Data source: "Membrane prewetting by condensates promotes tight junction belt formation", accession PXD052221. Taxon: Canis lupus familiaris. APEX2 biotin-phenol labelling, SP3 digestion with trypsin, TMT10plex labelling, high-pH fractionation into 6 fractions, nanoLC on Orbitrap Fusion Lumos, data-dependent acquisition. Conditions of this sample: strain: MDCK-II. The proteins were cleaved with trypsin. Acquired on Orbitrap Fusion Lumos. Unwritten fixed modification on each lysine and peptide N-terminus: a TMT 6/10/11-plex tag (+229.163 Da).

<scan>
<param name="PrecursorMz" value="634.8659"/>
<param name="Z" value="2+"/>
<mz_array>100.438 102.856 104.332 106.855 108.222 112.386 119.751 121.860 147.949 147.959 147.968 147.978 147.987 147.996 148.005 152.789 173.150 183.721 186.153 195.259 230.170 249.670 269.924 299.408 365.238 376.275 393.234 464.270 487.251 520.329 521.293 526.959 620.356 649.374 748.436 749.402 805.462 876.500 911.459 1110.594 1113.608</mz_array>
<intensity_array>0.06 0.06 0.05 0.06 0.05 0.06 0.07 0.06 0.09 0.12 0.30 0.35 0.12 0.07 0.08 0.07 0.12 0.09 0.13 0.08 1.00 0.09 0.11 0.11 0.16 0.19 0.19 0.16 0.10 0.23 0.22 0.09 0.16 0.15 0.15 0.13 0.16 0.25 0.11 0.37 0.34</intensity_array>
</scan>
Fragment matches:
y1: 376.275
y3: 520.329
y4: 649.374
y5: 748.436
y6: 805.462
y7: 876.500
b1: 393.234
b2: 464.270
b3: 521.293
b4: 620.356
b5: 749.402
a1: 365.238
intact tag: 230.170
Peptide call: YAGVEGSK [very strong]
Modifications: only the fixed ones | Molecular formula: C51[13C]8H95N11[15N]2O17 | Error: -0.4 ppm | Intensity explained: 48% | Cleavages seen: 6 of 7 | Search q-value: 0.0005 | Protein's organism: Canis lupus | Precursor neutral mass: 1267.717 Da